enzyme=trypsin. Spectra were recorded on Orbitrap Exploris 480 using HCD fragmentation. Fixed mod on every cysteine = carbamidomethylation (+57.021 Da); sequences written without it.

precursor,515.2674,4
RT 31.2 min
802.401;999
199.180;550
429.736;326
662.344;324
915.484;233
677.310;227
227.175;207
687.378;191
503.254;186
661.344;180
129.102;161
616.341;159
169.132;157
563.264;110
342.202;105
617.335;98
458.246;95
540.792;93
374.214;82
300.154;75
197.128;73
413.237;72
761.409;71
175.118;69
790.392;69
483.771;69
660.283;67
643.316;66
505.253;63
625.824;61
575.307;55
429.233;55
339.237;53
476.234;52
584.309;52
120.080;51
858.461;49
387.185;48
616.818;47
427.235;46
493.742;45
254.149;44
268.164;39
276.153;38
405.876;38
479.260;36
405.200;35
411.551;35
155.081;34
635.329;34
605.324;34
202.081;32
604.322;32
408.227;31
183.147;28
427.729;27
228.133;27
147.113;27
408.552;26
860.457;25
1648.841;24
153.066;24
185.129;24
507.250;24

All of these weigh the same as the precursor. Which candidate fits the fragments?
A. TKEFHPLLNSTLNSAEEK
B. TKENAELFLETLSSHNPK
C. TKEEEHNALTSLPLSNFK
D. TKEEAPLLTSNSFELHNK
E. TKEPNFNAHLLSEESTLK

A
Ion types: b and y; matched: 12 for A, 1 for B, 2 for C, 1 for D and 1 for E.

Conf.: almost certain
Explained peaks: y6 677.310; y1-H2O 129.102; y5 563.264; b9^2+ 540.792; y7 790.392; b8^2+ 483.771; y6-NH3 660.283; b5 643.316; b11-H2O^2+ 625.824; b10-H2O^2+ 575.307; y4 476.234; b10^2+ 584.309; imm. F 120.080; y3-H2O 387.185; b7^2+ 427.235; y2 276.153; y3 405.200; y1 147.113